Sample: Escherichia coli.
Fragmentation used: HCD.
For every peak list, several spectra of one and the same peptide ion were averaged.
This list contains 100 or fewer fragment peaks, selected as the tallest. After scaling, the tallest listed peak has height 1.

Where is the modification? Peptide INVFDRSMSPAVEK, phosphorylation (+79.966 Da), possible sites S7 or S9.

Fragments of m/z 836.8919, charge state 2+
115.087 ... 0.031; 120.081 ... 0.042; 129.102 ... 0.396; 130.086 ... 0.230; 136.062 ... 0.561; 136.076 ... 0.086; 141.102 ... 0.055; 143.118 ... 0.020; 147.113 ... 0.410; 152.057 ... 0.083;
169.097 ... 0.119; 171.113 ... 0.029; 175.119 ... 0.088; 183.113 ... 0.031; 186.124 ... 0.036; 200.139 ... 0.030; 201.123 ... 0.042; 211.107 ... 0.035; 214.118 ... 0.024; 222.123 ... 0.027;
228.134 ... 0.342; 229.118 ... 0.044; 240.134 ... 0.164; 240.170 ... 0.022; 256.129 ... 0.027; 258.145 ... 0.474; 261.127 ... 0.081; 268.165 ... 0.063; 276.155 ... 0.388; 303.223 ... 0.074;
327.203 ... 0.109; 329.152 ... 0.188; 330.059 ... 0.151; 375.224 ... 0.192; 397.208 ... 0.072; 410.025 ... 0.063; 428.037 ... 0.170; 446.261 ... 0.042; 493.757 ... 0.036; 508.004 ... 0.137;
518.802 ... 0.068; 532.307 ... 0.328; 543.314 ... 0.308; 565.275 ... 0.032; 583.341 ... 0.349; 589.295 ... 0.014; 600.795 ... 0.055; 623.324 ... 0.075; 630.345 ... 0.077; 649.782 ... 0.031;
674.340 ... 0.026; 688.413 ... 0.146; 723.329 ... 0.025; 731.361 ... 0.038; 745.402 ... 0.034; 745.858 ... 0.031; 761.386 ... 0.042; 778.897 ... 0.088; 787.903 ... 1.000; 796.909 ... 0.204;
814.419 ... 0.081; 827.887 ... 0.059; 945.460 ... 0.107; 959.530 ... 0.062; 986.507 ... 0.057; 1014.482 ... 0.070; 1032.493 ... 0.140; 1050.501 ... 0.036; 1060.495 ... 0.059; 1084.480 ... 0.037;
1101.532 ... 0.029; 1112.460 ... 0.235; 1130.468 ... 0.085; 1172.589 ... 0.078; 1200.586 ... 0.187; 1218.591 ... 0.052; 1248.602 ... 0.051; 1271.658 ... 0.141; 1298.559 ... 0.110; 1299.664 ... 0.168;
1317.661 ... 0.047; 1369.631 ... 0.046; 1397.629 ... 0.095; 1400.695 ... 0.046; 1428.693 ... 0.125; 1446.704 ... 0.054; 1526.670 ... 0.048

The site is S7: INVFDRS(+79.97)MSPAVEK. y6 at 630.345 and y7 at 761.386 can be matched with the modification on S7, but not with it on S9.

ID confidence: 99%
Fragment ions: 120.081 (imm F) | 129.102 (y1-H2O) | 130.086 (y1-NH3) | 141.102 (PA-CO internal) | 143.118 (AV-CO internal) | 147.113 (y1) | 169.097 (PA internal) | 171.113 (AV internal) | 186.124 (NV-CO internal) | 200.139 (a2) | 201.123 (VE-CO internal) | 211.107 (b2-NH3) | 214.118 (NV internal) | 228.134 (b2) | 229.118 (VE internal) | 256.129 (SPA internal) | 258.145 (y2-H2O) | 268.165 (PAV internal) | 276.155 (y2) | 327.203 (b3) | 375.224 (y3) | 397.208 (PAVE internal) | 446.261 (y4) | 493.757 (y9-H3PO4++) | 543.314 (y5) | 565.275 (b10-H3PO4++) | 589.295 (b5) | 600.795 (b11-H3PO4++) | 630.345 (y6) | 649.782 (b11++) | 674.340 (y12-H3PO4++) | 723.329 (y12++) | 731.361 (y13-H3PO4++) | 745.402 (b6) | 761.386 (y7) | 787.903 (p-H3PO4++) | 814.419 (b7-H3PO4) | 827.887 (p-H2O++) | 945.460 (b8-H3PO4) | 986.507 (y9-H3PO4) | 1032.493 (b9-H3PO4) | 1084.480 (y9) | 1101.532 (y10-H3PO4) | 1112.460 (b9-H2O) | 1130.468 (b9) | 1200.586 (b11-H3PO4) | 1248.602 (y11-H3PO4) | 1298.559 (b11) | 1369.631 (a12) | 1397.629 (b12) | 1428.693 (b13-H3PO4) | 1526.670 (b13)